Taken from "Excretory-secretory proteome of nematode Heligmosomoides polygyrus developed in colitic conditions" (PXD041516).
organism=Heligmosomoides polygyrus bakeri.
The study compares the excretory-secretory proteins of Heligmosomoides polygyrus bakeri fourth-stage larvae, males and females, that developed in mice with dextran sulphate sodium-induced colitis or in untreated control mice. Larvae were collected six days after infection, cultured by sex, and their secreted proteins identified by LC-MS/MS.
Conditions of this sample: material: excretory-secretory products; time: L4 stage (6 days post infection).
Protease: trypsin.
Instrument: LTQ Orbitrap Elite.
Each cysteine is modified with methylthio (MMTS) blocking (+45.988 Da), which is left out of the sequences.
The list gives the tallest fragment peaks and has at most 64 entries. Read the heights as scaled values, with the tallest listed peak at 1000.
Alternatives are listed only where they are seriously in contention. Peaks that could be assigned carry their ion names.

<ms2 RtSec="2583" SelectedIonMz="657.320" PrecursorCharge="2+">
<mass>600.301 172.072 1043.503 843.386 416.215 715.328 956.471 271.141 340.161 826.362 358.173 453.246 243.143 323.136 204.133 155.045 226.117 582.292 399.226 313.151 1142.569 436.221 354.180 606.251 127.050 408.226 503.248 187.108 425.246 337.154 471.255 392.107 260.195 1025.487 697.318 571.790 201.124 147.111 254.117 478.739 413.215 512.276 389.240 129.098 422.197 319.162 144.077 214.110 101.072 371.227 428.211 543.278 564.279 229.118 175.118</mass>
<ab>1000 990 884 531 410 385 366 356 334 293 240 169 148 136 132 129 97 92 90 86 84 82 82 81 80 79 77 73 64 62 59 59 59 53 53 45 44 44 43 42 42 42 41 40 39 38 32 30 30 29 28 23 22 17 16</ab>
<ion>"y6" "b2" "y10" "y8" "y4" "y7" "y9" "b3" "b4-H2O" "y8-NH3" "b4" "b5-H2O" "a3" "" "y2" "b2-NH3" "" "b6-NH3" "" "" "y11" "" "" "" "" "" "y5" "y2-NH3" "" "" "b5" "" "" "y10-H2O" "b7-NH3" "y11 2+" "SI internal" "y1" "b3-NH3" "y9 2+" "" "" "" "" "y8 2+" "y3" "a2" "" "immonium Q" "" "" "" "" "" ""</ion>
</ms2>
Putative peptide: GNVSIQDPSPDGK (99%)
Mods: none
Formula: C54H88N16O22
Cleavages seen: 11 of 12
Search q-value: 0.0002
Protein: Intermediate filament protein A (HPBE_LOCUS11501, A0A3P8CL22)
Location: 465-477
Organism: Heligmosomoides polygyrus
Measured neutral mass: 1312.625 Da
Order taken from the database: G1-N2